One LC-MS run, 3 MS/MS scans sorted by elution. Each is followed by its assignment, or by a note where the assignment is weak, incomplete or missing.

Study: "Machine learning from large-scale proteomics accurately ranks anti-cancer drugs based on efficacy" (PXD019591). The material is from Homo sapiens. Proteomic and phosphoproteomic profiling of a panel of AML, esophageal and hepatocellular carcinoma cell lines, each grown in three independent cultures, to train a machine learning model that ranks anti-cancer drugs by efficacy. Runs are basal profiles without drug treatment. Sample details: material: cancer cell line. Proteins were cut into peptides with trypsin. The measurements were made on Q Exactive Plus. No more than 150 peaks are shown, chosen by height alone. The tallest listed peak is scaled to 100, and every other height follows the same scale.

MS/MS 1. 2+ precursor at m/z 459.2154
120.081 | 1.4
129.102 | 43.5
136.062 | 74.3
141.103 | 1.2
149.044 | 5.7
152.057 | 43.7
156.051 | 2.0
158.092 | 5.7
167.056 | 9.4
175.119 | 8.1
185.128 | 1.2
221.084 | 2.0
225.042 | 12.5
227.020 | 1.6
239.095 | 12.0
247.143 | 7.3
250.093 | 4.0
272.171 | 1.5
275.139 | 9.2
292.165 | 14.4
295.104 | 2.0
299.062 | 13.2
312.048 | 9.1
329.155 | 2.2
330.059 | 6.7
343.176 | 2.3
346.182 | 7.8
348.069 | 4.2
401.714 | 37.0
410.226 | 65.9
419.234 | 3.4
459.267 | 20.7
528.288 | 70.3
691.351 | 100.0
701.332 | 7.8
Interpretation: KYS[Phospho]LNGR
ID confidence: high
Backbone bonds with an ion: 3 of 6
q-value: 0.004
Source protein: Nuclear factor of activated T-cells, cytoplasmic 1 (NFATC1, O95644)
Annotated peaks: y1 175.12, y3 346.18, b2 292.17, y1-NH3 158.09, y3-NH3 329.16, y5-H3PO4 528.29, y6-H3PO4 691.35, b2-NH3 275.14, prec-H3PO4++ 410.23

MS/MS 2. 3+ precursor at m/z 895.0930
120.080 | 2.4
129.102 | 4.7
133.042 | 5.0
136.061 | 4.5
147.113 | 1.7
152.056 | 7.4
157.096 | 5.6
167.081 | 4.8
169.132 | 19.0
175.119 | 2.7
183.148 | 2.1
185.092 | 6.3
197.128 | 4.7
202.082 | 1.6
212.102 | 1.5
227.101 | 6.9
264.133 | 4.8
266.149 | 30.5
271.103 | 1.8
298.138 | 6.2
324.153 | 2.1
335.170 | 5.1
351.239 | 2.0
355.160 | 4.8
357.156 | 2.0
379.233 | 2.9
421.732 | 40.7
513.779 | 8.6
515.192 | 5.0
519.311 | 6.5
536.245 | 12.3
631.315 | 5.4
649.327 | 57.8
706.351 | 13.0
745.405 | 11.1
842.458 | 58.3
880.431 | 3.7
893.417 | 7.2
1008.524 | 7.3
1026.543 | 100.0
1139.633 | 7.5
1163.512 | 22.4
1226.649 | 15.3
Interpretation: SNS[Phospho]PPALGPEAC[Carbamidomethyl]PVSLPSPPEASTLK
ID confidence: fairly high
Close rivals: S[Phospho]NSPPALGPEAC[Carbamidomethyl]PVSLPSPPEASTLK [very low]
These differ only in where the modification sits.
Backbone bonds with an ion: 8 of 25
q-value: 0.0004
Source protein: Sharpin (SHARPIN, Q9H0F6)
Annotated peaks for the first candidate: y1 147.11, y5 519.31, y7 745.41, y8 842.46, y8++ 421.73, y10 1026.54, y10++ 513.78, y11 1139.63, y12 1226.65, b2 202.08, y1-H2O 129.10, y10-H2O 1008.52, b3-H3PO4 271.10, b6-H3PO4 536.25, b7-H3PO4 649.33, b8-H3PO4 706.35, b12-H3PO4 1163.51, internal-PS-CO 157.10, internal-PS-H2O 167.08, internal-PV-CO 169.13, internal-PS 185.09, internal-PV 197.13, internal-PE 227.10, internal-PPA 266.15, internal-PEA 298.14, internal-PPE 324.15, internal-GPEA 355.16, internal-C[Carbamidomethyl]PV 357.16, internal-PPAL 379.23, C(cam) immonium 133.04

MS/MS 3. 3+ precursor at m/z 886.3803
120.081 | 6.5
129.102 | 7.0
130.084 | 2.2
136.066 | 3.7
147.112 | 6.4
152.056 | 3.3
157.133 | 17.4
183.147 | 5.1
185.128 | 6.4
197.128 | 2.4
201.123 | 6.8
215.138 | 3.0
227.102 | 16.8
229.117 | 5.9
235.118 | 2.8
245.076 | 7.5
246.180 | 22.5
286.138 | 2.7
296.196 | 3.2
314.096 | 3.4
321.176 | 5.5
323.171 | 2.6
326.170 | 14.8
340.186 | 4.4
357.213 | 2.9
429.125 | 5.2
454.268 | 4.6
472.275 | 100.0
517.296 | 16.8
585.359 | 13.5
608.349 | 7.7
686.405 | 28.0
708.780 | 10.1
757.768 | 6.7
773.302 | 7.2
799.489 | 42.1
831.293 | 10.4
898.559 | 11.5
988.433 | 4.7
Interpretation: ALS[Phospho]SLHGDDQDS[Phospho]EDEVLTIPEVK
ID confidence: very low
Close rivals: ALSS[Phospho]LHGDDQDS[Phospho]EDEVLTIPEVK [very low]; ALS[Phospho]S[Phospho]LHGDDQDSEDEVLTIPEVK [very low]
These differ only in where the modification sits.
Source protein: Cation-independent mannose-6-phosphate receptor (IGF2R, P11717)
Annotated peaks for the first candidate: y1 147.11, y2 246.18, y4 472.28, y5 585.36, y6 686.41, y7 799.49, y8 898.56, b2 185.13, y1-H2O 129.10, y1-NH3 130.08, y3-H2O 357.21, b5-H3PO4 454.27, b15-H3PO4++ 831.29, a2 157.13, internal-LT-H2O 197.13, internal-SL 201.12, internal-LT 215.14, internal-PE 227.10, internal-EV 229.12, internal-ED 245.08, internal-PEV 326.17, internal-IPE 340.19